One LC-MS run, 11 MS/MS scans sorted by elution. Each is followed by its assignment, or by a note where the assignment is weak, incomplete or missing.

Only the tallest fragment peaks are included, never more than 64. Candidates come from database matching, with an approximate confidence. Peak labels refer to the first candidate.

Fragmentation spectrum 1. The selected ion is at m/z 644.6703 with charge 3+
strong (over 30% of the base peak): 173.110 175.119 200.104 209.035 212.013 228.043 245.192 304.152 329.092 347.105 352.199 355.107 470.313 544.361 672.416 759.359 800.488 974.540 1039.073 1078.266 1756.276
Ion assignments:
| m/z | ion |
|---|---|
| 175.119 | y1 |
| 200.104 | internal-AQ |
| 470.313 | y4-NH3 |
| 544.361 | y5 |
| 672.416 | y6 |
| 759.359 | b8 |
| 800.488 | y7 |
| 974.540 | y9 |
First choice: KSVQSGGDAQSSQQGLAKR, 90%
Molecular formula: C77H134N28O30
Mass error: +3.6 ppm
Bonds covered: 6 of 18
Neutral mass: 1930.989 Da
Order not fixed by the main ion series: K1-D8, A9-Q10, G15-K18

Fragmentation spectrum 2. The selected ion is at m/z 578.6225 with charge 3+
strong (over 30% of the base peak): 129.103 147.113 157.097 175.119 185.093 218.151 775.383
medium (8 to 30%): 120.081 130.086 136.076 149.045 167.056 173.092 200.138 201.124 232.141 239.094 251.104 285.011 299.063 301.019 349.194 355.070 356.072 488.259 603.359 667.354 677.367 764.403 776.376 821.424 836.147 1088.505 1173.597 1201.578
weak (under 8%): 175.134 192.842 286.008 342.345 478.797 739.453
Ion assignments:
| m/z | ion |
|---|---|
| 129.103 | y1-H2O |
| 130.086 | y1-NH3 |
| 147.113 | y1 |
| 157.097 | a2 |
| 185.093 | b2 |
| 200.138 | y2-H2O |
| 201.124 | y2-NH3 |
| 218.151 | y2 |
| 349.194 | y3 |
| 667.354 | y14++ |
| 677.367 | y7 |
| 764.403 | y8 |
| 775.383 | y16++ |
| 821.424 | y9 |
First choice: SPSEERVGAGSGGTLMAK, 90%
Molecular formula: C70H120N22O27S
Mass error: +2.5 ppm
Bonds covered: 8 of 17
Neutral mass: 1732.846 Da
Order not fixed by the main ion series: S1-P2, S3-E4, E5-A9, G12-L15

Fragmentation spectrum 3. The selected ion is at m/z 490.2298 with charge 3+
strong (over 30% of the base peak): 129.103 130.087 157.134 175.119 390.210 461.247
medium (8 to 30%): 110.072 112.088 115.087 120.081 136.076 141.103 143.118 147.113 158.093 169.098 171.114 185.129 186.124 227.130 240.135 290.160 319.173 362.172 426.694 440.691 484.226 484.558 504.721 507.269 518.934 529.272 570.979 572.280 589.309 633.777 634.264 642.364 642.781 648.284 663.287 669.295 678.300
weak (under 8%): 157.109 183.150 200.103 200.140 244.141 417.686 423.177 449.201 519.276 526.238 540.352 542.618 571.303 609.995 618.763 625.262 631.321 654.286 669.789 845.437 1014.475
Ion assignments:
| m/z | ion |
|---|---|
| 112.088 | imm. R-NH3 |
| 129.103 | y1-H2O |
| 130.087 | y1-NH3 |
| 136.076 | imm. Y |
| 147.113 | y1 |
| 186.124 | y2-H2O |
| 461.247 | b4 |
| 484.226 | precursor-H2O+++ |
| 484.558 | precursor-NH3+++ |
| 504.721 | y8++ |
| 572.280 | b5-H2O |
First choice: YVPTEEEM(+15.99)NRGK, 60%
Neutral mass: 1467.668 Da

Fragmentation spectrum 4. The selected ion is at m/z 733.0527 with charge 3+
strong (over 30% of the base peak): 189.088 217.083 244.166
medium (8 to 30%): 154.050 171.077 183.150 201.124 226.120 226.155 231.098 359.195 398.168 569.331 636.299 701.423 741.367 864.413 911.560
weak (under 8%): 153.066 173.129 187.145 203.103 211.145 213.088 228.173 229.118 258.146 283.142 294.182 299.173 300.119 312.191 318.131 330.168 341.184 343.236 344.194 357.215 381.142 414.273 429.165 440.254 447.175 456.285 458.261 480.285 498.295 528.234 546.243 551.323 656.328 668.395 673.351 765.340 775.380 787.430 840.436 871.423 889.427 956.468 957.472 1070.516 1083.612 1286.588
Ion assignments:
| m/z | ion |
|---|---|
| 183.150 | internal-PI-CO |
| 189.088 | a2 |
| 201.124 | internal-EV-CO |
| 203.103 | internal-ET-CO |
| 211.145 | internal-PI |
| 213.088 | internal-DP |
| 217.083 | b2 |
| 226.120 | internal-PQ |
| 226.155 | y2-H2O |
| 228.173 | internal-VK |
| 229.118 | internal-EV |
| 231.098 | internal-ET |
| 244.166 | y2 |
| 258.146 | internal-SVA |
| 283.142 | internal-PQG |
| 294.182 | internal-PIT-H2O |
| 300.119 | b3-H2O |
| 312.191 | internal-PIT |
| 318.131 | b3 |
| 330.168 | internal-TEV |
| 343.236 | y3 |
| 344.194 | internal-KTN |
| 357.215 | internal-EVK |
| 359.195 | internal-TSVA |
| 398.168 | internal-PQGD |
| 414.273 | y4 |
| 429.165 | b4-H2O |
| 447.175 | b4 |
| 456.285 | y9++ |
| 458.261 | internal-TEVK |
| 498.295 | internal-PITSV |
| 528.234 | b5-H2O |
| 546.243 | b5 |
| 569.331 | internal-PITSVA |
| 656.328 | b6-H2O |
| 701.423 | y7 |
| 775.380 | b7 |
| 871.423 | b8-H2O |
| 889.427 | b8 |
| 911.560 | y9 |
| 1083.612 | y11 |
| 1286.588 | b12 |
First choice: SETEVKTNPQGDPITSVAVPK, 99%
Molecular formula: C94H157N25O35
Mass error: +4.0 ppm
Bonds covered: 12 of 20
Neutral mass: 2196.136 Da
Order not fixed by the main ion series: S1-E2, K6-T7, P9-Q10, G11-D12, P13-I14, T15-V17, P20-K21

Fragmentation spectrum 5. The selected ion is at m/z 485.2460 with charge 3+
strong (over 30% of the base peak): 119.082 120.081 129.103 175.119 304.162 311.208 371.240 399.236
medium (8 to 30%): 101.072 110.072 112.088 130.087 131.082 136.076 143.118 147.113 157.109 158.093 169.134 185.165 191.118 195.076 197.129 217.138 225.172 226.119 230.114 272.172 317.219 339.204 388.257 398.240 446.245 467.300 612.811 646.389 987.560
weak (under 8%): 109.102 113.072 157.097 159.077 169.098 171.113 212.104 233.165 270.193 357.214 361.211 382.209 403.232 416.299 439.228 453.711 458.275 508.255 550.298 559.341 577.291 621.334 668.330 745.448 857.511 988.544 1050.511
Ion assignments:
| m/z | ion |
|---|---|
| 101.072 | imm. Q |
| 112.088 | imm. R-NH3 |
| 120.081 | imm. F |
| 157.109 | y1-H2O |
| 158.093 | y1-NH3 |
| 175.119 | y1 |
| 212.104 | b2-H2O |
| 230.114 | b2 |
| 403.232 | y3 |
| 446.245 | y7++ |
| 550.298 | y4 |
| 577.291 | y9++ |
| 612.811 | y10++ |
| 621.334 | y5 |
| 668.330 | y11-NH3++ |
First choice: TQAFDRNAFLDR, 99%
Molecular formula: C63H96N20O20
Mass error: +3.6 ppm
Bonds covered: 7 of 11
Neutral mass: 1452.716 Da
Order not fixed by the main ion series: T1-Q2, F4-D5, R6-N7, L10-D11

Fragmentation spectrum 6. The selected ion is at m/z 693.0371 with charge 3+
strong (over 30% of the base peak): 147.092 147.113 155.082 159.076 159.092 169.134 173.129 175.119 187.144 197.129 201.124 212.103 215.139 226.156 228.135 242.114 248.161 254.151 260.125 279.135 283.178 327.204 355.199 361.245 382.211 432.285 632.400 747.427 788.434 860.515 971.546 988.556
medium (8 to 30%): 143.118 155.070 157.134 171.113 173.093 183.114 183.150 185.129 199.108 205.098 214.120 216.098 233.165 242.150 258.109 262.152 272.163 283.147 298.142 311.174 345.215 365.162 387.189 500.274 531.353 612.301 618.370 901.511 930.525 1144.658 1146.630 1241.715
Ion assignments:
| m/z | ion |
|---|---|
| 147.113 | y1 |
| 159.076 | b2 |
| 212.103 | internal-GPG |
| 242.114 | b3-H2O |
| 248.161 | y2 |
| 254.151 | internal-PGV |
| 260.125 | b3 |
| 272.163 | internal-TVA |
| 311.174 | internal-GPGV |
| 355.199 | b4-H2O |
| 361.245 | y3 |
| 382.211 | internal-PGVQ |
| 387.189 | internal-DTVA |
| 432.285 | y4 |
| 531.353 | y5 |
| 632.400 | y6 |
| 747.427 | y7 |
| 860.515 | y8 |
| 971.546 | y9-NH3 |
| 988.556 | y9 |
| 1144.658 | y11 |
| 1241.715 | y12 |
First choice: SATISSTMGPGVQLDTVALTK, 99%
Molecular formula: C88H153N23O32S
Mass error: +5.9 ppm
Bonds covered: 13 of 20
Neutral mass: 2076.089 Da
Order not fixed by the main ion series: S1-A2, I4-G9, G11-V12

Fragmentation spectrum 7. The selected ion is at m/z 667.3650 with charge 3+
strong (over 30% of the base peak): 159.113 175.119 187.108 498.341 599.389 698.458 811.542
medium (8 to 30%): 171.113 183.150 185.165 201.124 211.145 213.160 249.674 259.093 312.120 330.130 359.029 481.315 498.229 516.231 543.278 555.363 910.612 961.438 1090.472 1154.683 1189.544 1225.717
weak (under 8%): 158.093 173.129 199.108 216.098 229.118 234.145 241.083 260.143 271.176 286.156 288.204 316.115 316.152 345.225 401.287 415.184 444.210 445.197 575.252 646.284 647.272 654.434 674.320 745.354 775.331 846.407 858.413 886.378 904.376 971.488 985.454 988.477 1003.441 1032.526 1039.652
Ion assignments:
| m/z | ion |
|---|---|
| 158.093 | y1-NH3 |
| 159.113 | a2 |
| 171.113 | internal-TP-CO |
| 173.129 | internal-VT-CO |
| 175.119 | y1 |
| 183.150 | internal-PL-CO |
| 185.165 | internal-VI-CO |
| 187.108 | b2 |
| 199.108 | internal-TP |
| 201.124 | internal-VT |
| 211.145 | internal-PL |
| 213.160 | internal-VI |
| 229.118 | internal-VE |
| 241.083 | internal-EE-H2O |
| 249.674 | y4++ |
| 259.093 | internal-EE |
| 260.143 | internal-MK |
| 271.176 | y2-NH3 |
| 288.204 | y2 |
| 312.120 | internal-EEA-H2O |
| 316.115 | internal-ADE |
| 316.152 | b3 |
| 330.130 | internal-EEA |
| 401.287 | y3 |
| 415.184 | internal-ADEV |
| 444.210 | internal-KADE |
| 445.197 | b4 |
| 481.315 | y4-NH3 |
| 498.341 | y4 |
| 516.231 | b5 |
| 599.389 | y5 |
| 647.272 | b6 |
| 698.458 | y6 |
| 811.542 | y7 |
| 846.407 | b8 |
| 910.612 | y8 |
| 961.438 | b9 |
| 1039.652 | y9 |
| 1090.472 | b10 |
| 1154.683 | y10 |
| 1189.544 | b11 |
| 1225.717 | y11 |
First choice: SVEEAMKADEVIVTPLIR, 99%
Molecular formula: C87H150N22O29S
Mass error: +3.6 ppm
Bonds covered: 16 of 17
Neutral mass: 1999.073 Da
Order not fixed by the main ion series: S1-V2

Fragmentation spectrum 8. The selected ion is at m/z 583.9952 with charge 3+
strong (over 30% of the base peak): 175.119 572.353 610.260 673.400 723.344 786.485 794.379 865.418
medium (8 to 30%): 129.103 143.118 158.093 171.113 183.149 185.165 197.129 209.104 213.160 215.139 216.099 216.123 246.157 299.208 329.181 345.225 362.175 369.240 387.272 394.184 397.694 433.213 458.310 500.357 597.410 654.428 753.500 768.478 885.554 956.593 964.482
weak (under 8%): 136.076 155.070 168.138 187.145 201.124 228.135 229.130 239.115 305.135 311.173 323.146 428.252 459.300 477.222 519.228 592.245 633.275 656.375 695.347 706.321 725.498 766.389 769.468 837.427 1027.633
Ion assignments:
| m/z | ion |
|---|---|
| 143.118 | internal-AV-CO |
| 158.093 | y1-NH3 |
| 171.113 | internal-AV |
| 175.119 | y1 |
| 185.165 | internal-VL-CO |
| 187.145 | internal-LT-CO |
| 197.129 | internal-LT-H2O |
| 209.104 | b2 |
| 213.160 | internal-VL |
| 215.139 | internal-LT |
| 216.099 | internal-TN |
| 228.135 | internal-NL |
| 229.130 | y2-NH3 |
| 239.115 | b5-H2O++ |
| 246.157 | y2 |
| 305.135 | b3-H2O |
| 311.173 | internal-LTN-H2O |
| 323.146 | b3 |
| 329.181 | internal-LTN |
| 345.225 | y3 |
| 362.175 | b7++ |
| 394.184 | b4 |
| 397.694 | b8++ |
| 428.252 | internal-VLTN |
| 433.213 | b9++ |
| 458.310 | y4 |
| 477.222 | b5-H2O |
| 572.353 | y5 |
| 592.245 | b6-H2O |
| 610.260 | b6 |
| 656.375 | y6-NH3 |
| 673.400 | y6 |
| 695.347 | a7 |
| 706.321 | b7-NH3 |
| 723.344 | b7 |
| 766.389 | a8 |
| 768.478 | y7-H2O |
| 786.485 | y7 |
| 794.379 | b8 |
| 837.427 | a9 |
| 865.418 | b9 |
| 885.554 | y8 |
| 956.593 | y9 |
| 964.482 | b10 |
| 1027.633 | y10 |
First choice: HANATDLAAVLTNLVAR, 99%
Molecular formula: C75H128N24O24
Mass error: +6.0 ppm
Bonds covered: 14 of 16
Neutral mass: 1748.964 Da
Order not fixed by the main ion series: H1-A2, T5-D6

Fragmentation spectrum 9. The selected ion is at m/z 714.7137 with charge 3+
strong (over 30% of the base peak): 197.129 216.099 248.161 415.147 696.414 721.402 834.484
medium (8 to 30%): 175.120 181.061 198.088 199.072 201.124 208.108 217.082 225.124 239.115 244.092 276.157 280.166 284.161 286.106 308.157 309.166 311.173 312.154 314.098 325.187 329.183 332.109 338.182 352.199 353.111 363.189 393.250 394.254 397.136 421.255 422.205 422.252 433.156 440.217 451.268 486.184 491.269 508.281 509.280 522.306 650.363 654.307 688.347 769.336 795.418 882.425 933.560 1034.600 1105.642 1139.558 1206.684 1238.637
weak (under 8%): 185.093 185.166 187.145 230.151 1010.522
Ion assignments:
| m/z | ion |
|---|---|
| 197.129 | a2 |
| 225.124 | b2 |
| 230.151 | y2-H2O |
| 248.161 | y2 |
| 284.161 | a3 |
| 311.173 | internal-LSQ-H2O |
| 312.154 | b3 |
| 329.183 | internal-LSQ |
| 338.182 | internal-THV |
| 352.199 | internal-LTH |
| 363.189 | y3 |
| 422.205 | b4-H2O |
| 440.217 | b4 |
| 451.268 | internal-LTHV |
| 654.307 | y5 |
| 688.347 | y11++ |
| 769.336 | y6 |
| 795.418 | y13++ |
| 882.425 | y7 |
| 1010.522 | y8 |
| 1139.558 | y9 |
| 1238.637 | y10 |
First choice: (-17.03)-QLSQILTHVEKLDQYDTK, 90%
Molecular formula: C95H152N24O32
Mass error: +8.8 ppm
Bonds covered: 13 of 17
Neutral mass: 2141.119 Da
Order not fixed by the main ion series: Q1-L2, L6-T7, Q14-Y15, T17-K18

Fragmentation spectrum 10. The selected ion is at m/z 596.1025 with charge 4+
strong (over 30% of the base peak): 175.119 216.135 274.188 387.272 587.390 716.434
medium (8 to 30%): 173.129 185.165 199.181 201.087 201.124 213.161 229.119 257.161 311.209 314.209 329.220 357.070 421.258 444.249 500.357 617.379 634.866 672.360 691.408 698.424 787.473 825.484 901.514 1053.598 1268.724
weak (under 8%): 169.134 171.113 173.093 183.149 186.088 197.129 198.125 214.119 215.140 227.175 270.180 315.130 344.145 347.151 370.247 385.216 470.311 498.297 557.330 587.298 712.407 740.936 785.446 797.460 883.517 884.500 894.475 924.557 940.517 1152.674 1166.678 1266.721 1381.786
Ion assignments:
| m/z | ion |
|---|---|
| 173.093 | internal-AE-CO |
| 173.129 | internal-SL-CO |
| 175.119 | y1 |
| 185.165 | internal-LV-CO |
| 186.088 | internal-NA |
| 198.125 | b2-H2O |
| 199.181 | internal-LL-CO |
| 201.087 | internal-AE |
| 201.124 | internal-SL |
| 213.161 | internal-LV |
| 214.119 | internal-VN |
| 216.135 | b2 |
| 227.175 | internal-LL |
| 229.119 | internal-LD |
| 257.161 | y2-NH3 |
| 274.188 | y2 |
| 311.209 | b3-H2O |
| 314.209 | internal-SLL |
| 315.130 | internal-NAE |
| 329.220 | b3 |
| 344.145 | internal-DLD |
| 370.247 | y3-NH3 |
| 387.272 | y3 |
| 444.249 | b4 |
| 500.357 | y4 |
| 557.330 | b5 |
| 587.390 | y5 |
| 634.866 | b11++ |
| 672.360 | b6 |
| 691.408 | b12++ |
| 698.424 | y6-H2O |
| 716.434 | y6 |
| 740.936 | b13++ |
| 785.446 | b7 |
| 787.473 | y7 |
| 901.514 | y8 |
| 1268.724 | b11 |
First choice: SKLDLDLVRVELVNAESLLVR, 99%
Molecular formula: C105H185N29O33
Mass error: +5.0 ppm
Bonds covered: 16 of 20
Neutral mass: 2380.381 Da
Order not fixed by the main ion series: S1-K2, V8-E11

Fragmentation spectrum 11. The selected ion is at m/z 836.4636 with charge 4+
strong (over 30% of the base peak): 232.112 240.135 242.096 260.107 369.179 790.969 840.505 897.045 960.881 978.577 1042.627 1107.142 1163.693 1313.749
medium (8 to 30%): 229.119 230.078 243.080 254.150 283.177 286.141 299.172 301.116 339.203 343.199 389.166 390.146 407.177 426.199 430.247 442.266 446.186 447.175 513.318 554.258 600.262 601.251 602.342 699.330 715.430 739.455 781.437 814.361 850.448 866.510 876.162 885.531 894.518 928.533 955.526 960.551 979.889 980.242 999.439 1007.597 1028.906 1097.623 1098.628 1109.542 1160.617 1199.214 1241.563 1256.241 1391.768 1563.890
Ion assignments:
| m/z | ion |
|---|---|
| 230.078 | internal-DN |
| 232.112 | a2 |
| 242.096 | b2-H2O |
| 243.080 | b2-NH3 |
| 254.150 | internal-PGV |
| 260.107 | b2 |
| 299.172 | internal-NAI |
| 301.116 | internal-DNA |
| 369.179 | internal-PGVD |
| 389.166 | b3-H2O |
| 390.146 | b3-NH3 |
| 407.177 | b3 |
| 442.266 | internal-AIEK |
| 446.186 | b4-H2O |
| 447.175 | b4-NH3 |
| 554.258 | internal-PGVDNA |
| 600.262 | b6-H2O |
| 601.251 | b6-NH3 |
| 602.342 | y4 |
| 699.330 | b7-H2O |
| 715.430 | y5 |
| 790.969 | y13++ |
| 814.361 | b8-H2O |
| 840.505 | y14++ |
| 876.162 | y22+++ |
| 885.531 | y7 |
| 897.045 | y15++ |
| 960.551 | y25+++ |
| 960.881 | y25+++ iso1 |
| 978.577 | y16++ |
| 999.439 | b10-H2O |
| 1042.627 | y17++ |
| 1098.628 | y18-NH3++ |
| 1107.142 | y18++ |
| 1163.693 | y19++ |
| 1199.214 | y20++ |
| 1241.563 | b12-H2O |
| 1256.241 | y21++ |
| 1313.749 | y22++ |
| 1391.768 | y24++ |
| 1563.890 | y13-NH3 |
First choice: QMFGPGVDNAIEKYLVPSRELLAVLQLWR, 90%
Molecular formula: C154H244N40O41S
Mass error: +8.8 ppm
Bonds covered: 17 of 28
Neutral mass: 3341.825 Da
Order not fixed by the main ion series: Q1-M2, G6-V7, P17-L22, A23-V24, Q26-R29

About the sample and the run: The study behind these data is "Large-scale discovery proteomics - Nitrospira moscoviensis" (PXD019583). Species sampled: Nitrospira moscoviensis. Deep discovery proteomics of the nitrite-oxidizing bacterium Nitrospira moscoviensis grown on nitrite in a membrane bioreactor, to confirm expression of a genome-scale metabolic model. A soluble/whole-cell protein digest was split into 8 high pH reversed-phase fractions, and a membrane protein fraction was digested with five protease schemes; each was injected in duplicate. The digest was prepared with trypsin. Measurements were performed with Q Exactive as the instrument.